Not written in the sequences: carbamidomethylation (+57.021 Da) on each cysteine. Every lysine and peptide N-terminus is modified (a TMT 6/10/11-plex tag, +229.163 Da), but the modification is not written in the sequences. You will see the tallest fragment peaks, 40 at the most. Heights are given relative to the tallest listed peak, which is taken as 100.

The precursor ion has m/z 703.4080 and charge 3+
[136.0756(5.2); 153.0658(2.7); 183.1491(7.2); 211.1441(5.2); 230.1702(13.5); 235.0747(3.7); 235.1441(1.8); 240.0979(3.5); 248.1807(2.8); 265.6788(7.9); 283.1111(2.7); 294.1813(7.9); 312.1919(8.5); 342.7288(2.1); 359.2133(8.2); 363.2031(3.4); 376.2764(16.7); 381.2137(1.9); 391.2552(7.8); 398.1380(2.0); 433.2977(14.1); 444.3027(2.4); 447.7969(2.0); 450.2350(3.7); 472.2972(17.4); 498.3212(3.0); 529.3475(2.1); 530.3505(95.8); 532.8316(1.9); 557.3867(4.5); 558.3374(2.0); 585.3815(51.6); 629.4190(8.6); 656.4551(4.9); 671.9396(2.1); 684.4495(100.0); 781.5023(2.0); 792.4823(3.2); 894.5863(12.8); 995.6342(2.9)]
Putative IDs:
* ELLVPLTSSM(+15.99)YVPGK (0.99)
Chemical formula: C91[13C]8H164N18[15N]2O27S
Calculated mass: 2107.2005 Da
Precursor error: +0.8 ppm
Matched intensity: 90%
Backbone bonds with an ion: 12 of 14
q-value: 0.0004
Order not fixed by the main ion series: S8-M10
Matched peaks:
136.0756  imm. Y
183.1491  int(PL-CO)
211.1441  int(PL)
230.1702  whole tag
235.0747  int(SM(+15.99))
265.6788  y3++
294.1813  int(PLT-H2O)
312.1919  int(PLT)
359.2133  b1
376.2764  y1
398.1380  int(SM(+15.99)Y)
433.2977  y2
444.3027  a2
472.2972  b2
530.3505  y3
557.3867  a3
585.3815  b3
629.4190  y4
656.4551  a4
684.4495  b4
781.5023  b5
792.4823  y5
894.5863  b6
995.6342  b7

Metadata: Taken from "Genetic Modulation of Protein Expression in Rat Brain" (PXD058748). The sample is from Rattus norvegicus. Experimental condition: material: whole brain. Enzymatic digestion was performed using trypsin. Data were collected with HCD fragmentation on Orbitrap Fusion.